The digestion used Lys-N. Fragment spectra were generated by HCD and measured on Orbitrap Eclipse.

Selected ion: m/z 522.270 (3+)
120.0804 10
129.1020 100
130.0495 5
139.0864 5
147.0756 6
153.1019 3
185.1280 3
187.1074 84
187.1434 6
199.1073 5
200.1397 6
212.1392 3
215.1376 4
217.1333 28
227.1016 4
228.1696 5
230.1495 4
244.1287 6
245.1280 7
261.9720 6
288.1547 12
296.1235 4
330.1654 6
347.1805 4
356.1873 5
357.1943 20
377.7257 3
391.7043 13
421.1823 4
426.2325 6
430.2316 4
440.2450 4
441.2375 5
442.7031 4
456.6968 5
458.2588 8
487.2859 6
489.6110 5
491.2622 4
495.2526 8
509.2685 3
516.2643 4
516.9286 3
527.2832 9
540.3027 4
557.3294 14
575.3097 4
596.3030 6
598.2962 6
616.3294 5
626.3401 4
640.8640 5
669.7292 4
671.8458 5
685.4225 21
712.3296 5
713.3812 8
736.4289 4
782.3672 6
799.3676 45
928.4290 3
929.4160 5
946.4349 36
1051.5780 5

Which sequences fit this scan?
KTLDVKS[Phospho]PEAKTPA (almost certain)

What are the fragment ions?
187.11 → y2
685.42 → b6
357.19 → y7²⁺
557.33 → b5
391.70 → y8-H3PO4²⁺
288.15 → y3
527.28 → PEAKT internal
458.26 → b4
713.38 → y7
487.29 → y5
330.17 → TLD internal
426.23 → PEAK internal
489.61 → precursor-H3PO4³⁺
1051.58 → b10-H3PO4
640.86 → b12-H3PO4²⁺
616.33 → y6
441.24 → b4-NH3
230.15 → b2
516.26 → precursor-H2O³⁺
540.30 → b5-NH3
430.23 → EAKT internal
440.25 → b4-H2O
212.14 → b2-H2O
377.73 → b7-H3PO4²⁺

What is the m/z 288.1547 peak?
Identity of m/z 288.1547: y3 - the last 3 residues (TPA), charge 1+.